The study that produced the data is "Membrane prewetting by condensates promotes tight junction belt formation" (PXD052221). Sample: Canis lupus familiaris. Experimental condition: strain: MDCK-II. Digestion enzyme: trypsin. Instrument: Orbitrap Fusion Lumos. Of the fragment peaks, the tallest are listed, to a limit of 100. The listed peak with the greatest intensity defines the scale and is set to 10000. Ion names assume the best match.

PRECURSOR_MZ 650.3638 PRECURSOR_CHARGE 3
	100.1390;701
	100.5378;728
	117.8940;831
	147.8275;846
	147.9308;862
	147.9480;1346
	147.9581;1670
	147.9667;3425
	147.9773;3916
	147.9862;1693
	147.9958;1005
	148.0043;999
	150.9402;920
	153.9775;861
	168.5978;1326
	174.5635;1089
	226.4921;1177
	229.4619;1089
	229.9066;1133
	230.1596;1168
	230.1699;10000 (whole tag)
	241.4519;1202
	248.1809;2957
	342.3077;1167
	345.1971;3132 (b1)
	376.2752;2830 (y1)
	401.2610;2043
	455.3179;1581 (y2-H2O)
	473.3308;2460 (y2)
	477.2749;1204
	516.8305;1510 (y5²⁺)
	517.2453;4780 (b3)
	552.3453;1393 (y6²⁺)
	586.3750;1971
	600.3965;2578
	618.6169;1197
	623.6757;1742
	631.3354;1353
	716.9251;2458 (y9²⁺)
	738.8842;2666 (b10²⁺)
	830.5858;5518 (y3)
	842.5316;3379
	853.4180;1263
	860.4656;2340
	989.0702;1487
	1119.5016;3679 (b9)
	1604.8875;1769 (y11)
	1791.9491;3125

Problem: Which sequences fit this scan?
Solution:
- (+229.16)-N(+0.98)GDISEASDK(+229.16)PK(+229.16): 99%

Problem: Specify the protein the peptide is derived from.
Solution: Survival motor neuron protein (SMN1, O02771), residues 51 to 62 (other genes whose proteins hold it: 2).

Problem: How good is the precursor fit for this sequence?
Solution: We calculate m/z 650.3647, so the error is -1.3 ppm.

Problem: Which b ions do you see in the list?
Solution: b1, b3, b9 and b10.